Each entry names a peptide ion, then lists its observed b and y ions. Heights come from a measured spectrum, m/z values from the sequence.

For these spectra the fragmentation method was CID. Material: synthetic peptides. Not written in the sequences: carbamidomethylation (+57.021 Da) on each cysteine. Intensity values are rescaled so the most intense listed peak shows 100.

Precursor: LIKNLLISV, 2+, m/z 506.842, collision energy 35
| 205.118 | 53 | "y2";
| 227.175 | 13 | "b2";
| 318.202 | 17 | "y3";
| 348.244 | 2 | "b6++";
| 355.270 | 2 | "b3";
| 404.786 | 7 | "b7++";
| 431.286 | 11 | "y4";
| 448.302 | 34 | "b8++";
| 469.313 | 3 | "b4";
| 582.397 | 20 | "b5";
| 658.413 | 4 | "y6";
| 695.481 | 30 | "b6";
| 786.508 | 44 | "y7";
| 808.565 | 100 | "b7";
| 895.598 | 7 | "b8";
| 899.592 | 1 | "y8"

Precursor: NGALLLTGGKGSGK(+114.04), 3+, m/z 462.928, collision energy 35
| 172.072 | 12 | "b2";
| 231.619 | 1 | "y4++";
| 243.109 | 41 | "b3";
| 261.156 | 35 | "y1";
| 295.666 | 7 | "y5++";
| 318.177 | 8 | "y2";
| 324.177 | 5 | "y6++";
| 352.688 | 25 | "y7++";
| 356.193 | 19 | "b4";
| 403.212 | 40 | "y8++";
| 405.209 | 4 | "y3";
| 463.277 | 1 | "b10++";
| 469.277 | 3 | "b5";
| 491.788 | 2 | "b11++";
| 516.296 | 98 | "y10++";
| 535.304 | 2 | "b12++";
| 572.838 | 100 | "y11++";
| 582.361 | 5 | "b6";
| 590.326 | 8 | "y5";
| 608.356 | 28 | "y12++";
| 636.867 | 43 | "y13++";
| 647.347 | 13 | "y6";
| 683.409 | 3 | "b7";
| 704.369 | 18 | "y7";
| 805.416 | 8 | "y8";
| 918.500 | 2 | "y9"

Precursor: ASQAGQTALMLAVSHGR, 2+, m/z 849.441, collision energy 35
| 287.135 | 3 | "b3";
| 358.172 | 7 | "b4";
| 369.199 | 17 | "y3";
| 415.194 | 4 | "b5";
| 456.231 | 89 | "y4";
| 543.252 | 7 | "b6";
| 555.300 | 52 | "y5";
| 578.319 | 2 | "y11++";
| 626.337 | 100 | "y6";
| 642.348 | 4 | "y12++";
| 644.300 | 9 | "b7";
| 670.859 | 16 | "y13++";
| 706.377 | 29 | "y14++";
| 715.337 | 10 | "b8";
| 739.421 | 75 | "y7";
| 762.385 | 13 | "b16++";
| 770.407 | 25 | "y15++";
| 813.923 | 11 | "y16++";
| 828.421 | 16 | "b9";
| 870.461 | 86 | "y8";
| 959.461 | 16 | "b10";
| 983.545 | 75 | "y9";
| 1054.583 | 74 | "y10";
| 1072.546 | 18 | "b11";
| 1143.583 | 18 | "b12";
| 1155.630 | 73 | "y11";
| 1242.651 | 20 | "b13";
| 1283.689 | 16 | "y12";
| 1329.683 | 5 | "b14";
| 1340.710 | 32 | "y13";
| 1411.747 | 14 | "y14";
| 1466.742 | 4 | "b15";
| 1523.763 | 4 | "b16"

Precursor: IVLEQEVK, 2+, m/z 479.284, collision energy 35
| 147.113 | 1 | "y1";
| 213.160 | 22 | "b2";
| 246.181 | 2 | "y2";
| 373.208 | 7 | "y6++";
| 375.224 | 1 | "y3";
| 422.742 | 2 | "y7++";
| 583.345 | 1 | "b5";
| 712.388 | 3 | "b6";
| 745.409 | 100 | "y6";
| 811.456 | 6 | "b7";
| 844.477 | 3 | "y7"

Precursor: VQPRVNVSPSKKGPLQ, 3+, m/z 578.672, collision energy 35
| 228.134 | 6 | "b2";
| 347.703 | 1 | "b6++";
| 397.238 | 2 | "b7++";
| 414.235 | 2 | "y4";
| 427.758 | 14 | "y8++";
| 440.754 | 2 | "b8++";
| 471.274 | 7 | "y9++";
| 542.330 | 2 | "y5";
| 660.891 | 2 | "b12++";
| 670.425 | 1 | "y6";
| 689.402 | 2 | "b13++";
| 694.399 | 3 | "b6";
| 753.941 | 100 | "y14++";
| 757.457 | 3 | "y7";
| 793.468 | 9 | "b7";
| 794.470 | 29 | "b15++";
| 817.970 | 1 | "y15++";
| 854.509 | 20 | "y8";
| 880.500 | 8 | "b8";
| 941.541 | 2 | "y9"

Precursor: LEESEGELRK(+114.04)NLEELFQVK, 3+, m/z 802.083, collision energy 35
| 243.134 | 14 | "b2";
| 246.181 | 2 | "y2";
| 261.158 | 2 | "y4++";
| 372.177 | 11 | "b3";
| 374.240 | 5 | "y3";
| 446.742 | 3 | "y7++";
| 459.209 | 3 | "b4";
| 503.284 | 2 | "y8++";
| 521.308 | 19 | "y4";
| 522.254 | 7 | "b9++";
| 560.306 | 5 | "y9++";
| 588.251 | 6 | "b5";
| 634.392 | 17 | "y5";
| 643.323 | 11 | "b10++";
| 645.273 | 5 | "b6";
| 681.375 | 14 | "y10++";
| 700.344 | 24 | "b11++";
| 756.886 | 34 | "b12++";
| 759.425 | 28 | "y11++";
| 763.435 | 36 | "y6";
| 774.315 | 19 | "b7";
| 815.967 | 27 | "y12++";
| 821.408 | 17 | "b13++";
| 880.489 | 12 | "y13++";
| 885.929 | 12 | "b14++";
| 887.399 | 8 | "b8";
| 892.477 | 59 | "y7";
| 908.999 | 87 | "y14++";
| 942.471 | 10 | "b15++";
| 973.521 | 49 | "y15++";
| 1005.562 | 21 | "y8";
| 1016.005 | 12 | "b16++";
| 1017.037 | 78 | "y16++";
| 1043.500 | 15 | "b9";
| 1080.034 | 12 | "b17++";
| 1081.558 | 100 | "y17++";
| 1119.604 | 9 | "y9";
| 1129.569 | 7 | "b18++";
| 1146.079 | 25 | "y18++";
| 1285.638 | 1 | "b10";
| 1361.742 | 2 | "y10";
| 1399.681 | 2 | "b11"

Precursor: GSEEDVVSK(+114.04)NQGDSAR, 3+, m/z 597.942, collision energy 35
| 246.156 | 1 | "y2";
| 274.103 | 2 | "b3";
| 317.151 | 2 | "y6++";
| 333.188 | 7 | "y3";
| 374.173 | 10 | "y7++";
| 403.146 | 5 | "b4";
| 448.215 | 6 | "y4";
| 495.242 | 27 | "y8++";
| 505.237 | 52 | "y5";
| 518.173 | 5 | "b5";
| 523.243 | 4 | "b9++";
| 538.758 | 100 | "y9++";
| 580.265 | 22 | "b10++";
| 588.292 | 41 | "y10++";
| 617.241 | 16 | "b6";
| 633.295 | 10 | "y6";
| 637.826 | 18 | "y11++";
| 644.294 | 32 | "b11++";
| 672.805 | 3 | "b12++";
| 695.339 | 35 | "y12++";
| 716.310 | 25 | "b7";
| 730.318 | 5 | "b13++";
| 747.338 | 9 | "y7";
| 759.861 | 41 | "y13++";
| 773.834 | 1 | "b14++";
| 803.342 | 6 | "b8";
| 824.382 | 15 | "y14++";
| 1045.480 | 5 | "b9"

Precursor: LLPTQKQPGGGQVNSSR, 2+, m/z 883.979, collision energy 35
| 463.226 | 2 | "y4";
| 553.334 | 2 | "b5";
| 562.294 | 2 | "y5";
| 671.845 | 2 | "y13++";
| 681.429 | 3 | "b6";
| 722.369 | 1 | "y14++";
| 747.374 | 2 | "y7";
| 753.407 | 2 | "b15++";
| 770.895 | 100 | "y15++";
| 804.396 | 2 | "y8";
| 809.488 | 25 | "b7";
| 827.437 | 4 | "y16++";
| 861.417 | 5 | "y9";
| 958.470 | 93 | "y10";
| 1086.529 | 28 | "y11";
| 1214.624 | 9 | "y12";
| 1304.732 | 1 | "b13";
| 1342.682 | 2 | "y13";
| 1443.730 | 1 | "y14";
| 1540.783 | 3 | "y15"

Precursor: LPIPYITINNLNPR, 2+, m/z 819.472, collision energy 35
| 272.172 | 8 | "y2";
| 324.228 | 8 | "b3";
| 386.215 | 8 | "y3";
| 471.262 | 1 | "y8++";
| 499.299 | 3 | "y4";
| 584.344 | 5 | "b5";
| 613.342 | 7 | "y5";
| 657.862 | 70 | "y11++";
| 697.428 | 9 | "b6";
| 714.404 | 26 | "y12++";
| 727.385 | 21 | "y6";
| 762.930 | 6 | "y13++";
| 798.476 | 3 | "b7";
| 840.469 | 12 | "y7";
| 911.560 | 3 | "b8";
| 941.516 | 37 | "y8";
| 1025.603 | 3 | "b9";
| 1054.600 | 17 | "y9";
| 1139.646 | 2 | "b10";
| 1217.664 | 8 | "y10";
| 1252.730 | 2 | "b11";
| 1314.716 | 100 | "y11";
| 1366.773 | 6 | "b12";
| 1427.801 | 6 | "y12"

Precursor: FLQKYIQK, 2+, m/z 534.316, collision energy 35
| 259.160 | 2 | "b4++";
| 261.160 | 34 | "b2";
| 275.171 | 9 | "y2";
| 276.163 | 5 | "y4++";
| 388.255 | 4 | "y3";
| 389.218 | 26 | "b3";
| 397.234 | 2 | "b6++";
| 404.240 | 44 | "y6++";
| 460.782 | 35 | "y7++";
| 461.263 | 16 | "b7++";
| 517.313 | 69 | "b4";
| 551.319 | 3 | "y4";
| 679.414 | 82 | "y5";
| 680.377 | 24 | "b5";
| 793.461 | 7 | "b6";
| 807.472 | 100 | "y6";
| 920.556 | 8 | "y7";
| 921.519 | 7 | "b7"

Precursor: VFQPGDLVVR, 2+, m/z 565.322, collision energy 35
| 175.119 | 2 | "y1";
| 247.144 | 15 | "b2";
| 274.187 | 5 | "y2";
| 373.256 | 4 | "y3";
| 375.203 | 34 | "b3";
| 442.253 | 27 | "y8++";
| 472.255 | 1 | "b4";
| 486.340 | 4 | "y4";
| 515.788 | 5 | "y9++";
| 529.277 | 2 | "b5";
| 601.367 | 1 | "y5";
| 644.304 | 1 | "b6";
| 658.388 | 3 | "y6";
| 755.441 | 100 | "y7";
| 757.388 | 2 | "b7";
| 856.456 | 1 | "b8";
| 883.500 | 11 | "y8";
| 955.525 | 1 | "b9"

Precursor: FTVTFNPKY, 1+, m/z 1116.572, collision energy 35
| 310.176 | 3 | "y2";
| 348.192 | 3 | "b3";
| 407.229 | 81 | "y3";
| 449.239 | 22 | "b4";
| 521.272 | 91 | "y4";
| 596.308 | 13 | "b5";
| 668.340 | 53 | "y5";
| 710.351 | 86 | "b6";
| 769.388 | 100 | "y6";
| 807.404 | 14 | "b7";
| 868.456 | 55 | "y7";
| 935.499 | 39 | "b8";
| 969.504 | 10 | "y8"

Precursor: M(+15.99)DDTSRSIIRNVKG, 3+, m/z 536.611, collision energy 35
| 263.070 | 24 | "b2";
| 361.642 | 6 | "b6++";
| 378.097 | 18 | "b3";
| 405.158 | 18 | "b7++";
| 443.777 | 29 | "y8++";
| 461.700 | 12 | "b8++";
| 479.144 | 12 | "b4";
| 518.242 | 29 | "b9++";
| 521.828 | 12 | "y9++";
| 565.344 | 12 | "y10++";
| 566.176 | 12 | "b5";
| 573.347 | 6 | "y5";
| 596.293 | 6 | "b10++";
| 615.867 | 76 | "y11++";
| 653.314 | 18 | "b11++";
| 673.381 | 100 | "y12++";
| 686.431 | 41 | "y6";
| 702.849 | 76 | "b12++";
| 722.277 | 18 | "b6";
| 730.894 | 88 | "y13++";
| 766.896 | 12 | "b13++";
| 809.309 | 6 | "b7"

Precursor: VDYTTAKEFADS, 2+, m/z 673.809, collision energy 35
| 215.103 | 2 | "b2";
| 221.077 | 6 | "y2";
| 292.114 | 3 | "y3";
| 378.166 | 3 | "b3";
| 384.182 | 1 | "y7++";
| 434.706 | 2 | "y8++";
| 439.182 | 3 | "y4";
| 479.214 | 6 | "b4";
| 485.230 | 1 | "y9++";
| 528.256 | 3 | "b9++";
| 563.774 | 7 | "b10++";
| 566.761 | 13 | "y10++";
| 568.225 | 15 | "y5";
| 580.261 | 4 | "b5";
| 621.288 | 100 | "b11++";
| 624.275 | 1 | "y11++";
| 651.298 | 9 | "b6";
| 696.320 | 15 | "y6";
| 767.357 | 20 | "y7";
| 779.393 | 3 | "b7";
| 868.405 | 21 | "y8";
| 908.436 | 8 | "b8";
| 969.452 | 12 | "y9";
| 1055.504 | 15 | "b9";
| 1126.542 | 29 | "b10";
| 1132.516 | 10 | "y10";
| 1241.568 | 2 | "b11"